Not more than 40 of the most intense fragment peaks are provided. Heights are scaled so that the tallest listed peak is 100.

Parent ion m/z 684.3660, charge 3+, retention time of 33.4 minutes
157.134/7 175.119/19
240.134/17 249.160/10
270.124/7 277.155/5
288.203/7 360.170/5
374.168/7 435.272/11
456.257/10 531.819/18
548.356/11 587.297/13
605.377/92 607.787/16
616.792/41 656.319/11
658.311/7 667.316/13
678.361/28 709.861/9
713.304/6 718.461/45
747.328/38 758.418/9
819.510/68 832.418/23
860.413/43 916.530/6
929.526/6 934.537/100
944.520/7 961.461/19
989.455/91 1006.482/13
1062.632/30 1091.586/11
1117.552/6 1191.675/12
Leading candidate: AIRDMC[Carbamidomethyl]LEKDTLGLFLR (confident)
Mods: carbamidomethylation on C6
Chemical formula: C89H151N25O26S2
Calculated monoisotopic mass: 2050.0704 Da
Mass error: +2.8 ppm
Explained intensity: 87%
Bonds covered: 13 of 16
Protein: U5 small nuclear ribonucleoprotein 200 kDa helicase (SNRNP200, O75643)
Residues: 737-753
Species: Homo sapiens
Residues the ladder does not order: A1-D4
Peak labels:
157.134/7[a2] 175.119/19[y1]
240.134/17[n/a] 249.160/10[n/a]
270.124/7[n/a] 277.155/5[n/a]
288.203/7[y2] 360.170/5[n/a]
374.168/7[b6^2+] 435.272/11[y3]
456.257/10[b4] 531.819/18[y9^2+]
548.356/11[y4] 587.297/13[b5]
605.377/92[y5] 607.787/16[b10-H2O^2+]
616.792/41[b10^2+] 656.319/11[n/a]
658.311/7[b11-H2O^2+] 667.316/13[b11^2+]
678.361/28[precursor-H2O^3+] 709.861/9[n/a]
713.304/6[n/a] 718.461/45[y6]
747.328/38[b6] 758.418/9[n/a]
819.510/68[y7] 832.418/23[a7]
860.413/43[b7] 916.530/6[y8-H2O]
929.526/6[n/a] 934.537/100[y8]
944.520/7[n/a] 961.461/19[a8]
989.455/91[b8] 1006.482/13[n/a]
1062.632/30[y9] 1091.586/11[n/a]
1117.552/6[b9] 1191.675/12[y10]

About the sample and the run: Sample origin: Homo sapiens. Experimental condition: strain: HEK293T; material: cells; treatment: MAGED2 R446C bait; genotype: MAGED2 R446C. Digestion was done with trypsin. The peptide ions were fragmented by HCD.